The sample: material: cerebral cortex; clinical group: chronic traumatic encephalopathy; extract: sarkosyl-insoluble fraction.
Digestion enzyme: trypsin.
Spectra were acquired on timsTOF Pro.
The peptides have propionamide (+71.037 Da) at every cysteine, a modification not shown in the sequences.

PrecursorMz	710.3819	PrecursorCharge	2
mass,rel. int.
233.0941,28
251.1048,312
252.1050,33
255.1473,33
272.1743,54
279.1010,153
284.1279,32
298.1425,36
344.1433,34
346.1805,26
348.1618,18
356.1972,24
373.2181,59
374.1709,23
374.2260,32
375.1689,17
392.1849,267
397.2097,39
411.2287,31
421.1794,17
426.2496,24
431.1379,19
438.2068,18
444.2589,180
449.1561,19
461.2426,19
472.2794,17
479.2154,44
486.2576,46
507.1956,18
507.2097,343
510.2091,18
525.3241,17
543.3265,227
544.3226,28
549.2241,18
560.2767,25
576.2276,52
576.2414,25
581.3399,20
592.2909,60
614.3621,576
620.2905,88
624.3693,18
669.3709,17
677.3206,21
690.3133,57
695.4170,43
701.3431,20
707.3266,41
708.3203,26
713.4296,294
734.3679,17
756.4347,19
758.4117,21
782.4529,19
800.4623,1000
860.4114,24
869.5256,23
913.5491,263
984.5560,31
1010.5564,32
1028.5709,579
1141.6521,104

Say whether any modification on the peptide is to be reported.
The answer is no.

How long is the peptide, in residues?
Peptide length = 13 residues.

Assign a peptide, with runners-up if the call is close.
DYIDISVAVATPR
Probability correct: 0.99

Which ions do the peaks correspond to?
800.4623 is y8 | 1028.5709 is y10 | 614.3621 is y6 | 507.2097 is b4 | 251.1048 is a2 | 713.4296 is y7 | 392.1849 is b3 | 913.5491 is y9 | 543.3265 is y5 | 444.2589 is y4 | 279.1010 is b2 | 1141.6521 is y11 | 620.2905 is b5 | 373.2181 is y3 | 272.1743 is y2 | 479.2154 is a4 | 695.4170 is y7-H2O | 707.3266 is b6 | 255.1473 is y2-NH3 | 1010.5564 is y10-H2O | 356.1972 is y3-NH3 | 426.2496 is y4-H2O | 374.1709 is b3-H2O | 782.4529 is y8-H2O | 525.3241 is y5-H2O

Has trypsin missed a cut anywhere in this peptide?
No.

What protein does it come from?
Dihydrolipoyllysine-residue succinyltransferase component of 2-oxoglutarate dehydrogenase complex, mitochondrial (DLST, P36957), residues 313 to 325.